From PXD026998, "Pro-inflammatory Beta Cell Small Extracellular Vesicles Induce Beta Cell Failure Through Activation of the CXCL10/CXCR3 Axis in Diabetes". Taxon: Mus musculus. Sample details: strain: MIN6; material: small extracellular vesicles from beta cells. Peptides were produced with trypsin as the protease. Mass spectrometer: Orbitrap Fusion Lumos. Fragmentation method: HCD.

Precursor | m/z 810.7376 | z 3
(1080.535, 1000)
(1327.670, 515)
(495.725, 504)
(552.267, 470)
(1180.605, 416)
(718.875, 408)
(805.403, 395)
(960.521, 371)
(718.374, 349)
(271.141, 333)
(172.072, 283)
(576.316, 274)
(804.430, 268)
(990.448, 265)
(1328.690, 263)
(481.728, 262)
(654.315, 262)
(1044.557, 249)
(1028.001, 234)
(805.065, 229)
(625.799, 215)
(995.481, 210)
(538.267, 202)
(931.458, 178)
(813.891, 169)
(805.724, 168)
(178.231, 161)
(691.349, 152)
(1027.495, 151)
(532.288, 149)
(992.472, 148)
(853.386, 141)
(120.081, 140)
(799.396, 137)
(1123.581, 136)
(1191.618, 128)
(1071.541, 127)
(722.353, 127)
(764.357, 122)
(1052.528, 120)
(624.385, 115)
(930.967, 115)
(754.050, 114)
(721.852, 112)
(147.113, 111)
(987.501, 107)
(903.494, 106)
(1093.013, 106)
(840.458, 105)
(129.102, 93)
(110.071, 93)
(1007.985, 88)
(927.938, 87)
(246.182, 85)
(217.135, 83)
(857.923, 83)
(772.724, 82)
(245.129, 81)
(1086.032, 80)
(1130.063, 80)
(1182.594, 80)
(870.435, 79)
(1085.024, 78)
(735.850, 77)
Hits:
- NGVGLEFNHLFGYGVLDAGAMVK + a sodium ion in place of a proton (+21.982 Da) (site open): highly likely
Source protein: Neuroendocrine convertase 2 (Pcsk2, P21661) | Residues: 431-453 | Protein's organism: Mus musculus
Annotation:
mz,ion
110.071,imm. H
120.081,imm. F
129.102,y1-H2O
147.113,y1
172.072,b2
246.182,y2
271.141,b3
495.725,b9++
552.267,b10++
576.316,y6
625.799,b11++
654.315,b12++
691.349,y7
735.850,b13++
764.357,b14++
772.724,y22+++
804.430,y8
805.065,precursor-NH3+++
805.403,precursor-NH3+++ 13C
813.891,b15++
853.386,b8
870.435,b16++
903.494,y9
927.938,b17++
960.521,y10
990.448,b9
995.481,y18++
1027.495,b20++
1028.001,b20++ 13C
1071.541,y20-H2O++
1080.535,y20++
1093.013,b21++
1123.581,y11
1130.063,y21++
1180.605,y12
1327.670,y13